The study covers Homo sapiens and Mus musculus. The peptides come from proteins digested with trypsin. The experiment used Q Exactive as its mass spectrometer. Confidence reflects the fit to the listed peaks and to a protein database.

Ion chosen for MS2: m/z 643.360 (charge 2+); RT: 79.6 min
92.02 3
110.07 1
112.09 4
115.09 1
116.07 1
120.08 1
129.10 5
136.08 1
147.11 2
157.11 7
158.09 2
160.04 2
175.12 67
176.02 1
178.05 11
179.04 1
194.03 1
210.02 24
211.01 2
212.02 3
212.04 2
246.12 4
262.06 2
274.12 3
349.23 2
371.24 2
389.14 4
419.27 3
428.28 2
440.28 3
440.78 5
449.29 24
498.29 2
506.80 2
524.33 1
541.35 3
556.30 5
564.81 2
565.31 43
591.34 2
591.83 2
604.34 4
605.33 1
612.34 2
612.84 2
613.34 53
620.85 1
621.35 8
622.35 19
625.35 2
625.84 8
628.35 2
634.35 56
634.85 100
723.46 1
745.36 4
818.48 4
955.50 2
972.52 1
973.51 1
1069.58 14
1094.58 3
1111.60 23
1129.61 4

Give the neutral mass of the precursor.
1284.705 Da [(m/z − 1.00728) × 2].

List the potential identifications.
1. SWDVTRPLRR (confidence 0.99)

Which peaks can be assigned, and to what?
112.09 = R-NH3 immonium | 157.11 = y1-H2O | 158.09 = y1-NH3 | 175.12 = y1 | 246.12 = a2 | 274.12 = b2 | 349.23 = y5^2+ | 389.14 = b3 | 440.28 = y7-H2O^2+ | 440.78 = y7-NH3^2+ | 449.29 = y7^2+ | 498.29 = y8-NH3^2+ | 506.80 = y8^2+ | 524.33 = y4-NH3 | 541.35 = y4 | 556.30 = b9^2+ | 634.35 = prec-H2O^2+ | 634.85 = prec-NH3^2+ | 745.36 = b6 | 955.50 = b8 | 1094.58 = b9-NH3 | 1111.60 = b9